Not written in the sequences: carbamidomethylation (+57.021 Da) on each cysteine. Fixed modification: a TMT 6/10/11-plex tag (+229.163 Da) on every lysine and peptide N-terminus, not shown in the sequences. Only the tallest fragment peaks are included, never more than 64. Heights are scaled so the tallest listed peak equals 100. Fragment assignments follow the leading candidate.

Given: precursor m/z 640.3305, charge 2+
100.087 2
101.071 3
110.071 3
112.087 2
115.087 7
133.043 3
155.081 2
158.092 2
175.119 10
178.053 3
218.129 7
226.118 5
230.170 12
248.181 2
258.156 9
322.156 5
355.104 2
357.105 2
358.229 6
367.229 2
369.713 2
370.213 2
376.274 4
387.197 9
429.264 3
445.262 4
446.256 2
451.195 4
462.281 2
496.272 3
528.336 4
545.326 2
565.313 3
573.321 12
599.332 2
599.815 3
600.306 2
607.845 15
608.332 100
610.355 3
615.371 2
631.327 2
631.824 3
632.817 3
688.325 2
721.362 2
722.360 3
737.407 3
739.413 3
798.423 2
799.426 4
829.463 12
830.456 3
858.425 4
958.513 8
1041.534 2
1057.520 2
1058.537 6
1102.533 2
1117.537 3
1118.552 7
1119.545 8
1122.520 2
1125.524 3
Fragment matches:
y1 +R: 175.119
y2 +M[+15.9949]: 322.156
y3 +E: 451.195
b1 +Q: 358.229
b2 +A: 429.264
b3 +V: 528.336
b4 +S: 615.371
b6 +VD: 829.463
b7 +E: 958.513
y1-NH3: 158.092
y2-CH4SO: 258.156
y3-CH4SO: 387.197
y6-CH4SO: 688.325
parent-CH4SO^2: 608.332
parent-H2O^2: 631.327
parent-NH3^2: 631.824
imm. Q: 101.071
imm. R-NH3: 112.087
intact tag: 230.170
Peptide: QAVSVDEM[+15.9949]R 99%
PTMs: oxidation on M8 | Chemical formula: C49[13C]4H91N14[15N]O19S | Monoisotopic mass: 1278.6441 Da | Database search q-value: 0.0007 | Precursor neutral mass: 1278.646 Da

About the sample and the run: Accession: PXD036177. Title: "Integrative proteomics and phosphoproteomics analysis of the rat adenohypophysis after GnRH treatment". Material from Rattus norvegicus was analysed. Sample conditions: material: adenohypophysis; multiplexed conditions: negative control and GnRH (gonadorelin) treated. Enzyme used for proteolysis: trypsin. Spectra were recorded on Q Exactive HF using HCD fragmentation.